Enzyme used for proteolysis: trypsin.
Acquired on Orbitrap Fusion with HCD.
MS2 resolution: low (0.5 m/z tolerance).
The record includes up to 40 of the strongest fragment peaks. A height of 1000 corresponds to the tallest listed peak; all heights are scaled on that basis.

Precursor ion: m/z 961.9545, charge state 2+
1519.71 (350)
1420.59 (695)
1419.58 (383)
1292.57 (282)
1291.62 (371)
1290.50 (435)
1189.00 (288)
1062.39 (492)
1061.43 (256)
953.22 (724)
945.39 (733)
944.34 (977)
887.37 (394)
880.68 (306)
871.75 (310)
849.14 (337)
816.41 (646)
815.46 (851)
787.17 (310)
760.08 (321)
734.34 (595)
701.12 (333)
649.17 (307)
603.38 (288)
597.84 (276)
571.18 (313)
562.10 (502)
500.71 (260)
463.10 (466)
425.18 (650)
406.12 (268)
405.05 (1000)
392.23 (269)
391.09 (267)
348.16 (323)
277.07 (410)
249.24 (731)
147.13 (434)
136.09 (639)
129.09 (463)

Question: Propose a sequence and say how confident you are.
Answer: YLQVETQFQHSHYDK
ID confidence: confident, 99%

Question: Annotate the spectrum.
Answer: y1 = 147.13, y3 = 425.18, y4 = 562.10, y5 = 649.17, y8 = 1061.43, y10 = 1290.50, y11 = 1419.58, y12 2+ = 760.08, y14 2+ = 880.68, b2 = 277.07, b3 = 405.05, b6 = 734.34, y1-H2O = 129.09, a2 = 249.24, prec-H2O 2+ = 953.22, b3 isotope = 406.12, y10 isotope = 1291.62